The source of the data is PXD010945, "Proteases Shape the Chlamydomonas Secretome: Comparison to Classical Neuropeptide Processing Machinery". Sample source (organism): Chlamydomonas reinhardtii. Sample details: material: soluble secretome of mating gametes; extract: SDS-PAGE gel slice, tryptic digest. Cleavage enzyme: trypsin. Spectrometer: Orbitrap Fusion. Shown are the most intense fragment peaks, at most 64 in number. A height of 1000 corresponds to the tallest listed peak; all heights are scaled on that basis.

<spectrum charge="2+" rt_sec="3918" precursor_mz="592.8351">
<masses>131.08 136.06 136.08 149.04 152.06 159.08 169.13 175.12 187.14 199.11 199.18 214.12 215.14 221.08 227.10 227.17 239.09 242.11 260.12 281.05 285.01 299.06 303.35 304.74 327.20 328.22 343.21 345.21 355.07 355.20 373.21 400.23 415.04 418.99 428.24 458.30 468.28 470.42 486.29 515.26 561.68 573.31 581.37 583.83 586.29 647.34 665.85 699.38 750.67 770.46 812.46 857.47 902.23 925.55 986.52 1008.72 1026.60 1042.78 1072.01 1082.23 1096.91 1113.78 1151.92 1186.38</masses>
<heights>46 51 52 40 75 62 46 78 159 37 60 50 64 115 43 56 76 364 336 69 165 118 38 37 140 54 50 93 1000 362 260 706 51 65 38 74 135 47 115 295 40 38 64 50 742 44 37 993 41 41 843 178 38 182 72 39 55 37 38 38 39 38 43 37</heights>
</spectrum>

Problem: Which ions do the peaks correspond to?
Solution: 131.08 [a2] | 159.08 [b2] | 175.12 [y1] | 187.14 [internal TI-CO] | 199.18 [internal II-CO] | 215.14 [internal TI] | 227.17 [internal II] | 242.11 [b3-H2O] | 260.12 [b3] | 328.22 [internal TII] | 343.21 [y3] | 345.21 [a4] | 355.20 [b4-H2O] | 373.21 [b4] | 400.23 [y4] | 458.30 [a5] | 468.28 [b5-H2O] | 486.29 [b5] | 515.26 [y5] | 581.37 [b6-H2O] | 583.83 [prec-H2O++] | 586.29 [y6] | 699.38 [y7] | 812.46 [y8] | 925.55 [y9] | 1026.60 [y10]

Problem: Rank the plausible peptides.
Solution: SATIILADGPAR [firm, 99%]